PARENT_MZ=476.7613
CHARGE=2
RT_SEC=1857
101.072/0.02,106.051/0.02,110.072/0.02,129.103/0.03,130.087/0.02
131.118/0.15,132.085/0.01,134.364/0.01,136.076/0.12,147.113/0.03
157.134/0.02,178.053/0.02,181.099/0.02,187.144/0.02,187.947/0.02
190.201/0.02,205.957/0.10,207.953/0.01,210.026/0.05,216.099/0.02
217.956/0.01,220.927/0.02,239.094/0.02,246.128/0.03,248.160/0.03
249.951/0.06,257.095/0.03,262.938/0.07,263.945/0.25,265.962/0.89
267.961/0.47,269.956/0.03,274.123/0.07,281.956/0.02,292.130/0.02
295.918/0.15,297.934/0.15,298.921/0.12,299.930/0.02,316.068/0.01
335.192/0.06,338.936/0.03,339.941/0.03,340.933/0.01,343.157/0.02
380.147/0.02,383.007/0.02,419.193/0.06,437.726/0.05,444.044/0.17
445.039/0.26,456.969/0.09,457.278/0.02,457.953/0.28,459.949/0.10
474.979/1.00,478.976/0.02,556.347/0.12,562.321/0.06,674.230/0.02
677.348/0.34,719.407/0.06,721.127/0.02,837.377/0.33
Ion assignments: imm Q 101.072, y1 106.051, imm Y 136.076, y2-H2O 216.099, y3-NH3 380.147, b4 457.278, b5 556.347, b6 719.407
Candidate sequences:
  KSQLVYQS 0.65
  anything else 0.35

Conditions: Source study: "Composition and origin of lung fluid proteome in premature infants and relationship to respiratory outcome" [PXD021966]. Source species: Homo sapiens. Conditions of this sample: material: tracheal aspirate; clinical group: intubated premature infant with lung injury. The digesting enzyme was trypsin. Data were collected with HCD fragmentation on Q Exactive.